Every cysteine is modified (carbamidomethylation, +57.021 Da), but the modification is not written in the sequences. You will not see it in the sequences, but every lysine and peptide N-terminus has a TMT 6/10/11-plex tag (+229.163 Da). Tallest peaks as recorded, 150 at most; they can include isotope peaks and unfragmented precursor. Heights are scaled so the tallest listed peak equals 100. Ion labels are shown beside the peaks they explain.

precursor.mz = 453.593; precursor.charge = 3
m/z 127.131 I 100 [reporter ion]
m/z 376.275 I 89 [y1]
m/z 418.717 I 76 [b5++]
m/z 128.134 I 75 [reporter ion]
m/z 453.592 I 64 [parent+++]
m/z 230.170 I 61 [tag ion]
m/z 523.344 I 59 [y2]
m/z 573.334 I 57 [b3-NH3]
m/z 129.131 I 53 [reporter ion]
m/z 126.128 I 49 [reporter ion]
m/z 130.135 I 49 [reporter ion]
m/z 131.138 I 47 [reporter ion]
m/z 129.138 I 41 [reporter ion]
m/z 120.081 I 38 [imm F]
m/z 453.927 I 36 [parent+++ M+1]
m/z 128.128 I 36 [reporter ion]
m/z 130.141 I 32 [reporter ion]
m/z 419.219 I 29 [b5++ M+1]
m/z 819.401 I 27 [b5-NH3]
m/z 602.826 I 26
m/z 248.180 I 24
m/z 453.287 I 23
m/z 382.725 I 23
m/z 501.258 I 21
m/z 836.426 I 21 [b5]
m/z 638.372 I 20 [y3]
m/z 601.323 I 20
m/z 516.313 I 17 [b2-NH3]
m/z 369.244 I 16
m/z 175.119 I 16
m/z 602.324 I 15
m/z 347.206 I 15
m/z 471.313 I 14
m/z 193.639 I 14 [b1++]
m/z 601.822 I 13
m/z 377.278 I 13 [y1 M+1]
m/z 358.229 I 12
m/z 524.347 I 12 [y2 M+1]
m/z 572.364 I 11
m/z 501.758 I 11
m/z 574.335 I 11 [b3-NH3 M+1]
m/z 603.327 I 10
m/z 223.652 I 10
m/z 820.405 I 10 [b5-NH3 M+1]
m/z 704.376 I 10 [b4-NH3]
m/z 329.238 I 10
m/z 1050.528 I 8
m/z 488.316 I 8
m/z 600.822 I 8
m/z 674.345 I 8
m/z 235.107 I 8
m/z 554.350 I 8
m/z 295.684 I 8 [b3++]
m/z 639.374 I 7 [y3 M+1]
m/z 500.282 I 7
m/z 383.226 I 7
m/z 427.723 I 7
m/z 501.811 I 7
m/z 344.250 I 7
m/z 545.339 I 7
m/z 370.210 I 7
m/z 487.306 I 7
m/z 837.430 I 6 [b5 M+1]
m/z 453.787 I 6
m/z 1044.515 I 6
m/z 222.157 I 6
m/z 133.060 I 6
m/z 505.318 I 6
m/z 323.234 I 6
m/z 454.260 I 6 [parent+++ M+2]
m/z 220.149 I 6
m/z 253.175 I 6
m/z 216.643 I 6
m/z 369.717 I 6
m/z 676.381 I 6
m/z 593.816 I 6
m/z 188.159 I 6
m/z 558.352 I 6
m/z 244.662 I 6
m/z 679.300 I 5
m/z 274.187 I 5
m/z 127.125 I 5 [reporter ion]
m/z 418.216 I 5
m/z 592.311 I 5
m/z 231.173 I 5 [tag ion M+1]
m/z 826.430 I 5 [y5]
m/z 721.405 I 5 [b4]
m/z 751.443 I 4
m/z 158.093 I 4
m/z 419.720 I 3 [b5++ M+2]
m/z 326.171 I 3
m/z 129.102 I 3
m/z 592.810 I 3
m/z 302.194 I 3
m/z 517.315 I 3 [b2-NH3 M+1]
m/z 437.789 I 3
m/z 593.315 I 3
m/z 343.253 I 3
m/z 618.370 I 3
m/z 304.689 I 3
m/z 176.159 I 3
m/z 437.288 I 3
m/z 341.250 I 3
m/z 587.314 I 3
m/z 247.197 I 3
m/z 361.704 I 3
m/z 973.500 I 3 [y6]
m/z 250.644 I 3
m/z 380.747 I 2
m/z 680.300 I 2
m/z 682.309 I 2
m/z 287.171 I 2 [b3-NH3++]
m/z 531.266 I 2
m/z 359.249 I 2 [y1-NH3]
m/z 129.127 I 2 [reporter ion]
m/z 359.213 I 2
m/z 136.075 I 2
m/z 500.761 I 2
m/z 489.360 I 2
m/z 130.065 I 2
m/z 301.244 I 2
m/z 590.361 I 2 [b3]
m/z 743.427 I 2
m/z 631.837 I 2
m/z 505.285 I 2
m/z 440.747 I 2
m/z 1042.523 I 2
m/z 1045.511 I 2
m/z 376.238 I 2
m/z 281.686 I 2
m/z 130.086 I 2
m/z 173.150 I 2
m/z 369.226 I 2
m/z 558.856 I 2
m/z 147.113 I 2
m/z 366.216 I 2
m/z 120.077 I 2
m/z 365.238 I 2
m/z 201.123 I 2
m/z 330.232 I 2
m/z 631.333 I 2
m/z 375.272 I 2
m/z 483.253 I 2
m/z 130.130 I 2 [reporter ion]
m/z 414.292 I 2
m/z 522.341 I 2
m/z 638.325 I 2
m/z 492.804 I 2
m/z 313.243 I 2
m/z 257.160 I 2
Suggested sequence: RFGMDFK (0.99)
Modifications: only the fixed ones | Formula: C57[13C]8H101N13[15N]2O14S | Theoretical neutral mass: 1357.7582 Da | Backbone bonds with an ion: 6 of 6 | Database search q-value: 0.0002 | Protein match: Interferon-induced, double-stranded RNA-activated protein kinase (EIF2AK2, P19525) | Species: Homo sapiens

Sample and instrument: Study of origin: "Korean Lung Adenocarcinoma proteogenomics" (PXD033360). Organism of origin: Homo sapiens. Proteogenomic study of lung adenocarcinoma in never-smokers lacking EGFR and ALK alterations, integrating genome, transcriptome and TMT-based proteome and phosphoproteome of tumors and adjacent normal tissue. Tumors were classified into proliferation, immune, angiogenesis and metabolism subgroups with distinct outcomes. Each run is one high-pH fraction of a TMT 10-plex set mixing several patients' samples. Experimental condition: material: lung tissue; clinical group: never-smoker lung adenocarcinoma without EGFR or ALK alteration; extract: tryptic peptides, high-pH reversed-phase fraction, global proteome; fraction: 21. The digest was prepared with trypsin. Spectra from Q Exactive, fragmentation method HCD.